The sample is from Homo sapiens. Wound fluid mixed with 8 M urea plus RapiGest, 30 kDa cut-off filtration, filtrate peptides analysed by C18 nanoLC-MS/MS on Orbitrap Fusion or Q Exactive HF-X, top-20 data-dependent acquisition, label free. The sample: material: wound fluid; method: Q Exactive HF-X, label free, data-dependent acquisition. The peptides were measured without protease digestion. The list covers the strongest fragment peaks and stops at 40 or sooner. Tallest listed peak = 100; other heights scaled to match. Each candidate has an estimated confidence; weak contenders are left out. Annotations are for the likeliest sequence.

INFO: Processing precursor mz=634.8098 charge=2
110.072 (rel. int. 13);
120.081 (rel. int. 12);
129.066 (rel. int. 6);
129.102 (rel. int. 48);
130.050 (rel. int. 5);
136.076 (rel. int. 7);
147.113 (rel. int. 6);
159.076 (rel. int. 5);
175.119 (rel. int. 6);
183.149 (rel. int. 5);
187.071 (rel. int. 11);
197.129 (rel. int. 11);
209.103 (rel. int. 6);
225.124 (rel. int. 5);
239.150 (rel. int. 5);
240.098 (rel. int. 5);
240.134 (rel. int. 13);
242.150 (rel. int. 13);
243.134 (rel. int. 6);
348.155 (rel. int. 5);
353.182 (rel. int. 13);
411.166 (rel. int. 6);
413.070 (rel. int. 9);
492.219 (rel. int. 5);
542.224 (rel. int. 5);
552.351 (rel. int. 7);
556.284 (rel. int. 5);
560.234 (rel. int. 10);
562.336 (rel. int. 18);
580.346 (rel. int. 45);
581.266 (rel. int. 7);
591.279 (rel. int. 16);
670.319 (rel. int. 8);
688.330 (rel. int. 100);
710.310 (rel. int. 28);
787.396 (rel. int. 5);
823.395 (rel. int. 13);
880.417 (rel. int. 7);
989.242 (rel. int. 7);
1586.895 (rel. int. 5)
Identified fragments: 110.072 Imm-H, 209.103 b2, 242.150 y2-H2O, 243.134 y2-NH3, 411.166 b4, 492.219 b5-H2O, 581.266 b6, 710.310 b7, 823.395 b8, 880.417 b9
First choice: HADSVAELGEQI (0.99)
Mods: none | Formula: C53H85N15O21 | Calculated monoisotopic mass: 1267.6044 Da | Intensity explained: 20% | Bonds covered: 6 of 11 | Neutral mass: 1267.605 Da | Residues the ladder does not order: H1-A2, D3-S4, V5-A6, E10-I12